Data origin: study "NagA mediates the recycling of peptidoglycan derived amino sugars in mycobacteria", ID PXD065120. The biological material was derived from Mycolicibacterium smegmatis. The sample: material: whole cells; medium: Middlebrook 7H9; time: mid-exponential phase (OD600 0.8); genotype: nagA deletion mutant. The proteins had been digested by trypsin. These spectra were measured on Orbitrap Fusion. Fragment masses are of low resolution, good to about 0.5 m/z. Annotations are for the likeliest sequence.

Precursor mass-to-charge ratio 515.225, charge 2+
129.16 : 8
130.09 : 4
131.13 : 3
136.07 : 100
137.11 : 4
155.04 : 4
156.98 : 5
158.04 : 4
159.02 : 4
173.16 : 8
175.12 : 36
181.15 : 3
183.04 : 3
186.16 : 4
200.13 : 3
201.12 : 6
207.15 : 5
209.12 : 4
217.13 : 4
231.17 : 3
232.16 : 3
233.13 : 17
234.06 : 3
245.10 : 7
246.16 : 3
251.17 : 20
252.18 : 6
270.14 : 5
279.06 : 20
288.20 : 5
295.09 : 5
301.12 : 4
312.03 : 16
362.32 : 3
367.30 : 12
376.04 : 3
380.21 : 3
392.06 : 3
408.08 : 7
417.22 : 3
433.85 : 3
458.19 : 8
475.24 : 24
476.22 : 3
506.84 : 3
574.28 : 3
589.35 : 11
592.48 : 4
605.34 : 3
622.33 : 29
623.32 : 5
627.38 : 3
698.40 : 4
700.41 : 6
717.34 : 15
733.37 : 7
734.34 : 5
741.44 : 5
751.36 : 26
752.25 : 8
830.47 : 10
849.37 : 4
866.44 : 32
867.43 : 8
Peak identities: y1+ = 175.12, y6+ = 866.44, y4+ = 622.33, y5+ = 751.36, y3+ = 475.24, b2+ = 279.06, a2+ = 251.17, y2+ or y4++ = 312.03, y5-H2O++ = 367.30, y5+ isotope = 752.25, y3-NH3+ = 458.19, y6+ isotope = 867.43, y5-H2O+ = 733.37, b3+ = 408.08, y4+ isotope = 623.32, y6-NH3+ = 849.37, y4-NH3+ = 605.34, y3+ isotope = 476.22, a3+ = 380.21
Top hit: YDEFYHR
Assignment confidence: 0.99
Runners-up: none
Mods: none; Chemical formula: C48H60N12O14; Calculated mass: 1028.4352 Da; Explained intensity: 46%; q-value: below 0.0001; Stretches of unproven order: Y5-H6